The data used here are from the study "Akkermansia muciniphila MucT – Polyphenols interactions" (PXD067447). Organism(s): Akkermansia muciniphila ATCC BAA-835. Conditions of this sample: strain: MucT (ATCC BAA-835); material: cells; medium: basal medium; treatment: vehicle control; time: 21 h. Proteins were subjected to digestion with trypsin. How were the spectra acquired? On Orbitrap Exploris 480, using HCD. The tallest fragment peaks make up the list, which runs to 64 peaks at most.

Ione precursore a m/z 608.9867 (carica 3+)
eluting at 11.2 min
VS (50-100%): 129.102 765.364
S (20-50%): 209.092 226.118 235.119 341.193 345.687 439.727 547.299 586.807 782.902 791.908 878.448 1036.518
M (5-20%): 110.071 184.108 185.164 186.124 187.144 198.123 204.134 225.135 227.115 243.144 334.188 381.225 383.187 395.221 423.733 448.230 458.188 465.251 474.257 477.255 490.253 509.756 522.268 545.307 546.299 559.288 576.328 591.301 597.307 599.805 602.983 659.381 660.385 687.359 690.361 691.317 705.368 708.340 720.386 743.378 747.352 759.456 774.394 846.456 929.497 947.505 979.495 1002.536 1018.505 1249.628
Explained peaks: [(204.134, "y2 +GK"), (341.193, "y3 +H"), (708.340, "y6 +H(+15.99)VD"), (765.364, "y7 +G"), (383.187, "y7++"), (878.448, "y8 +I"), (439.727, "y8++"), (979.495, "y9 +T"), (490.253, "y9++"), (1036.518, "y10 +G"), (1249.628, "y12 +NV"), (743.378, "y14++ +HV"), (791.908, "y15++ +P"), (243.144, "b2 +NK"), (477.255, "b4 +PH"), (576.328, "b5 +V"), (690.361, "b6 +N"), (345.687, "b6++"), (395.221, "b7++ +V"), (846.456, "b8 +G"), (423.733, "b8++"), (947.505, "b9 +T"), (474.257, "b9++"), (129.102, "y1-H2O"), (186.124, "y2-H2O"), (691.317, "y6-NH3"), (747.352, "y7-H2O"), (1018.505, "y10-H2O"), (509.756, "y10-H2O++"), (782.902, "y15-H2O++"), (225.135, "b2-H2O"), (226.118, "b2-NH3"), (929.497, "b9-H2O"), (465.251, "b9-H2O++"), (602.983, "parent-H2O+++"), (235.119, "int. PH"), (334.188, "int. PHV"), (448.230, "int. PHVN"), (547.299, "int. PHVNV"), (110.071, "H immonium")]
Best hit: NKPHVNVGTIGH(+15.99)VDHGK
Assignment confidence: moderate, 70%
Also possible: none
Precursor neutral mass: 1823.938 Da